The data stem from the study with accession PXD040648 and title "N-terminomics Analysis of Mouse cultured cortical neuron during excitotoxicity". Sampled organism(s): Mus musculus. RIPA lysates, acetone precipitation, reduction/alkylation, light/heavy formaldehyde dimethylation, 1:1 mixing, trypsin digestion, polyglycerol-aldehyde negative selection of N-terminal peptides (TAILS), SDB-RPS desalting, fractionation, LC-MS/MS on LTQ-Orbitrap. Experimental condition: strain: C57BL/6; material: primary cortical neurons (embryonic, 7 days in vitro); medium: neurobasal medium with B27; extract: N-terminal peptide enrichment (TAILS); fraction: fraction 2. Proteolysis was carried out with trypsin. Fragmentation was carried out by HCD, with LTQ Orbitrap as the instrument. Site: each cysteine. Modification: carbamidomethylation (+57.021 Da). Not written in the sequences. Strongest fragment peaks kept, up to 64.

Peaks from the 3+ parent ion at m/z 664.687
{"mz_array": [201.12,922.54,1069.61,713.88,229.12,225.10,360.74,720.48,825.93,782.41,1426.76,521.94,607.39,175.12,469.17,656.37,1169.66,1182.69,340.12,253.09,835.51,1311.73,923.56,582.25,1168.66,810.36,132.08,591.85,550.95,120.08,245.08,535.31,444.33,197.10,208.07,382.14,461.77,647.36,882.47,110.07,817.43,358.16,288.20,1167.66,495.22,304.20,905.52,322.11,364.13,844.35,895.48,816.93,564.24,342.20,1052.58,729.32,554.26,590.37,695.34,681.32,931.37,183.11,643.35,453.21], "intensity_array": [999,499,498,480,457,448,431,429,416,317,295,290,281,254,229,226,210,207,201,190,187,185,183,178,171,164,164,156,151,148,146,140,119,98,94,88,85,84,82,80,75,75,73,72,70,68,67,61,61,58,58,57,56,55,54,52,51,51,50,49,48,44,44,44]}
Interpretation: DLISHDELFSDIYK(+28.03)IR - strong
Mods: dimethylation on K14
Chemical formula: C91H142N22O28
Matched intensity: 84%
Bond coverage: 14 of 15
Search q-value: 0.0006
Protein's organism: Mus musculus
Observed mass: 1991.039 Da
Stretches of unproven order: D1-L2
Assignments: 110.07 (imm. H), 120.08 (imm. F), 175.12 (y1), 197.10 (internal SH-CO), 201.12 (a2), 225.10 (internal SH), 229.12 (b2), 245.08 (internal DE), 253.09 (internal HD), 288.20 (y2), 304.20 (y4++), 322.11 (internal SHD-H2O), 340.12 (internal SHD), 342.20 (b3), 358.16 (internal DEL), 360.74 (y5++), 364.13 (internal HDE-H2O), 382.14 (internal HDE), 444.33 (y3), 453.21 (internal ISHD), 461.77 (y7++), 469.17 (internal SHDE), 495.22 (internal HDEL), 535.31 (y8++), 550.95 (y13+++), 590.37 (y4-NH3), 591.85 (y9++), 607.39 (y4), 647.36 (y10-H2O++), 656.37 (y10++), 681.32 (b6), 713.88 (y11++), 720.48 (y5), 782.41 (y12++), 810.36 (b7), 816.93 (y13-H2O++), 817.43 (y13-H2O++ M+1), 825.93 (y13++), 835.51 (y6), 882.47 (y14++), 905.52 (y7-NH3), 922.54 (y7), 1052.58 (y8-NH3), 1069.61 (y8), 1182.69 (y9), 1311.73 (y10), 1426.76 (y11)